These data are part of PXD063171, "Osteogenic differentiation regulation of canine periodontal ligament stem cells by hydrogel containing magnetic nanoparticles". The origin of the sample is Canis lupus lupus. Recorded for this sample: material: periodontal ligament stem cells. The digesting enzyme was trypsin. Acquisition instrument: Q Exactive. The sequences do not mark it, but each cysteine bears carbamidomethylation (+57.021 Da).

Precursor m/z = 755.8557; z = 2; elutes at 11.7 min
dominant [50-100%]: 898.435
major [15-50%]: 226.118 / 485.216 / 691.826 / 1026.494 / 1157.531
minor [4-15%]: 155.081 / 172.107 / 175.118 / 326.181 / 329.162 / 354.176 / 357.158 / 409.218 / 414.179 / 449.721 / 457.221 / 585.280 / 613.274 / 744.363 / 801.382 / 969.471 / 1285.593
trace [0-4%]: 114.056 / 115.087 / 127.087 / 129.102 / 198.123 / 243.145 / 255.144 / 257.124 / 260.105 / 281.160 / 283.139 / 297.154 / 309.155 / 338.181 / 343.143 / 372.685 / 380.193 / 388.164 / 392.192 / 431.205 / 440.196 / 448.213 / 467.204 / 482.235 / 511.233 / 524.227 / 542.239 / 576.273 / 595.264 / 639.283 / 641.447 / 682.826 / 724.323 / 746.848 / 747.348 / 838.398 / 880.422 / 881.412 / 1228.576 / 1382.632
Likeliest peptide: GAPGAMGAPGPAGATGDR
P(correct): 99%
Chemical formula: C61H99N21O22S; Calculated mass: 1509.6994 Da; Explained intensity: 87%; Source protein: Collagen alpha-2(I) chain (COL1A2, O46392); Residues: 676-693; Neutral mass: 1509.697 Da
Annotation: 127.087 [internal-PG-CO], 155.081 [internal-PG], 175.118 [y1], 198.123 [a3], 226.118 [b3], 255.144 [a4], 260.105 [internal-GAM], 283.139 [b4], 297.154 [internal-APGA], 326.181 [a5], 354.176 [b5], 357.158 [internal-PGAM], 380.193 [internal-PGPAG], 392.192 [y9-H2O++], 414.179 [internal-PGAMG], 448.213 [y4], 449.721 [y10++], 457.221 [a6], 467.204 [b6-H2O], 485.216 [b6], 524.227 [b7-H2O], 542.239 [b7], 576.273 [y6], 585.280 [a8], 595.264 [b8-H2O], 613.274 [b8], 682.826 [y16-H2O++], 691.826 [y16++], 744.363 [y8], 746.848 [parent-H2O++], 747.348 [parent-NH3++], 801.382 [y9], 880.422 [y10-H2O], 881.412 [y10-NH3], 898.435 [y10], 969.471 [y11], 1026.494 [y12], 1157.531 [y13], 1228.576 [y14], 1285.593 [y15], 1382.632 [y16]